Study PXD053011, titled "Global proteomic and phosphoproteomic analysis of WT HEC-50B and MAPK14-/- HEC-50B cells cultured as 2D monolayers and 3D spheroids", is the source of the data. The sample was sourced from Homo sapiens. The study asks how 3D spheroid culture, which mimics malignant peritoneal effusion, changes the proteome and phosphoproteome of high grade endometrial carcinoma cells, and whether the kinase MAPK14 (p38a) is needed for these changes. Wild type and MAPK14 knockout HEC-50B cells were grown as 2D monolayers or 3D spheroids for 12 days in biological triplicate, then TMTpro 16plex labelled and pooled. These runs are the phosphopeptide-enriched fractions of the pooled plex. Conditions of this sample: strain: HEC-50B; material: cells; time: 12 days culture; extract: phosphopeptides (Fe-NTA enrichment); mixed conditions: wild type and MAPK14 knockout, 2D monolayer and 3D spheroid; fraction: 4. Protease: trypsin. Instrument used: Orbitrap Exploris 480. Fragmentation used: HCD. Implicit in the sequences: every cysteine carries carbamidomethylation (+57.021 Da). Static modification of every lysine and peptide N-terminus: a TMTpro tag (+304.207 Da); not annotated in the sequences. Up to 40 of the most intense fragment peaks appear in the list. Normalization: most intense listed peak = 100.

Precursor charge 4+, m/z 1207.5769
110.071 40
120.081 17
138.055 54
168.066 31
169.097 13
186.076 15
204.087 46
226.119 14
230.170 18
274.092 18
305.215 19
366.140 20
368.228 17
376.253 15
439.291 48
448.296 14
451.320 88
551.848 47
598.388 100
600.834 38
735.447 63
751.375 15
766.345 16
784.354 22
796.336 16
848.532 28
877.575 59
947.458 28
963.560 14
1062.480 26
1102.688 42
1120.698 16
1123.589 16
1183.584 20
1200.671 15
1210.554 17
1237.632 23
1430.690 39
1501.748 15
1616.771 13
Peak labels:
451.320,y1
598.388,y2
735.447,y3
368.228,y3²⁺
848.532,y4
963.560,y5
1123.589,y6
1237.632,y7
1501.748,y9
751.375,y9²⁺
1616.771,y10
376.253,b1
1200.671,b5
600.834,b5²⁺
877.575,b3-H3PO4
439.291,b3-H3PO4²⁺
1102.688,b5-H3PO4
551.848,b5-H3PO4²⁺
226.119,internal PQ
110.071,immonium H
120.081,immonium F
305.215,whole tag
Possible sequences: {"AKS(+79.97)PQPPVEEEDEHFDDTVVCLDTYNCDLHFK": 0.90}
Mods: phosphorylation on S3 | Elemental formula: C190[13C]21H320N45[15N]6O71PS2 | Error: +1.7 ppm | Intensity explained: 64% | Bonds covered: 11 of 31 | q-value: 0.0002 | Protein: Heterogeneous nuclear ribonucleoprotein U (HNRNPU, Q00839) | Protein's organism: Homo sapiens | Measured neutral mass: 4826.278 Da | Stretches of unproven order: K2-Q5, P6-L22, T24-Y25